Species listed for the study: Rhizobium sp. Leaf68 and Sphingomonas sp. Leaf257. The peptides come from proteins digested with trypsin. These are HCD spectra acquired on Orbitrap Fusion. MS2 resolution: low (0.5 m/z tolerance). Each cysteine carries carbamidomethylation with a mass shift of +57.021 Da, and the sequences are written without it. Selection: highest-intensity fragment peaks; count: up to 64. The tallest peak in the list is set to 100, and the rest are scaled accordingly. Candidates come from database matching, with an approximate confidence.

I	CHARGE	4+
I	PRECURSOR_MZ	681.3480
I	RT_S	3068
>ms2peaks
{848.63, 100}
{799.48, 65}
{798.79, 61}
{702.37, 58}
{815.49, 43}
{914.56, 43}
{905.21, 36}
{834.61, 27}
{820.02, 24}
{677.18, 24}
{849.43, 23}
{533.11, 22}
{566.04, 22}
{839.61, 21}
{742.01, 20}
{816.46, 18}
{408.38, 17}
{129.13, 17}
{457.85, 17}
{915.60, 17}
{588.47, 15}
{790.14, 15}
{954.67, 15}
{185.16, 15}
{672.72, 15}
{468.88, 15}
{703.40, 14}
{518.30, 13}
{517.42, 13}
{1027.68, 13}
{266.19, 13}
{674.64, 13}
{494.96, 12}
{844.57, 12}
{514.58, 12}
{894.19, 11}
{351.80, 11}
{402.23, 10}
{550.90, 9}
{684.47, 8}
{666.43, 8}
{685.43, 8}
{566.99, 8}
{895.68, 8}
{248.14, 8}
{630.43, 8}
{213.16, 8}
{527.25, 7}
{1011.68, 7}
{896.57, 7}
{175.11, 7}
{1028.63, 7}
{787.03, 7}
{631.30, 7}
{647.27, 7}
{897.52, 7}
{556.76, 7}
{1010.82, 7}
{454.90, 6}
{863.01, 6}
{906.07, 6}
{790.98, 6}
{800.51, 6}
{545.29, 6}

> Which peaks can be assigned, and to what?
y1 +R 175.11; y3 +KV 402.23; y4 +D 517.42; y5 +A 588.47; y7 +IN 815.49; y7++ 408.38; y8 +V 914.56; y8++ 457.85; y9 +I 1027.68; y9++ 514.58; y14++ 787.03; y15++ +D 844.57; y16++ +V 894.19; y22+++ 820.02; b2 +HK 266.19; b8++ 468.88; b9++ +V 518.30; b13++ 742.01; b14++ +N 798.79; b14+++ 533.11; b15++ +V 848.63; b16++ +I 905.21; b17++ +V 954.67; b2-H2O 248.14; b15-H2O++ 839.61; b6++ or y6++ 351.80; y18+++ or b18+++ 674.64; b12++ or y6-H2O 684.47; y6 or b6 702.37; p-H2O++++ 677.18; y7 isotope 816.46; y8 isotope 915.60; y9 isotope 1028.63

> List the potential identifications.
HKTSFTPHVDCGDNVIVINADKVR [high]